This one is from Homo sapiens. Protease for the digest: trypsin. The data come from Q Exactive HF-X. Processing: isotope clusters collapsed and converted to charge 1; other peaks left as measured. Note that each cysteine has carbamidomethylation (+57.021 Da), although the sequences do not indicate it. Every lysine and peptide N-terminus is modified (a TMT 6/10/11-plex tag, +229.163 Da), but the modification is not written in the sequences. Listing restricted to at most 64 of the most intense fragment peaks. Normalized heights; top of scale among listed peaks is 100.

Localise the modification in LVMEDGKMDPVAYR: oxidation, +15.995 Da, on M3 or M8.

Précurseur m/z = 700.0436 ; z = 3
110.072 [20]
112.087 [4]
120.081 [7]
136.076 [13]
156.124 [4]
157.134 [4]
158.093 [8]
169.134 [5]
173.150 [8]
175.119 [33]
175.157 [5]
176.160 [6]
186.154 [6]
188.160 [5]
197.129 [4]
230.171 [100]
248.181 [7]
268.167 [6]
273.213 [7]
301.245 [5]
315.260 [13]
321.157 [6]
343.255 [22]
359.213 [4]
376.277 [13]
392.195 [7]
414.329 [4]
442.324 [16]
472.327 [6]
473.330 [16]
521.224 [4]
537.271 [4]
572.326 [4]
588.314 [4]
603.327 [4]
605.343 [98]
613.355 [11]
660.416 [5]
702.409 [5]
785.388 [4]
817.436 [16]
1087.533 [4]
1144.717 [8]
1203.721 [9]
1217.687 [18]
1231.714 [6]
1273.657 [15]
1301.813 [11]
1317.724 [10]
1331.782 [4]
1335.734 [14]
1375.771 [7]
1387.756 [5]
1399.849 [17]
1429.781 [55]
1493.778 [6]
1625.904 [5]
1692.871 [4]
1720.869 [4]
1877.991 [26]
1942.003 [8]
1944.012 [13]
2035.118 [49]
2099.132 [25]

The modification sits at M8, so the peptide is LVMEDGKM[Oxidation]DPVAYR. Evidence: b4 at 702.409, b5 at 817.436 and b7 at 1231.714. Fits M8. Does not fit M3.

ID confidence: very high, 99%
Explained peaks: 175.119 y1; 605.343 y5; 343.255 b1; 442.324 b2; 702.409 b4; 817.436 b5; 1231.714 b7; 1493.778 b9; 158.093 y1-NH3; 321.157 y2-NH3; 392.195 y3-NH3; 588.314 y5-NH3; 1217.687 y9-CH4SO; 1429.781 b9-CH4SO; 1625.904 b11-CH4SO; 315.260 a1; 414.329 a2; 1203.721 a7; 268.167 int PVA; 112.087 imm. R-NH3; 136.076 imm. Y; 230.171 tag ion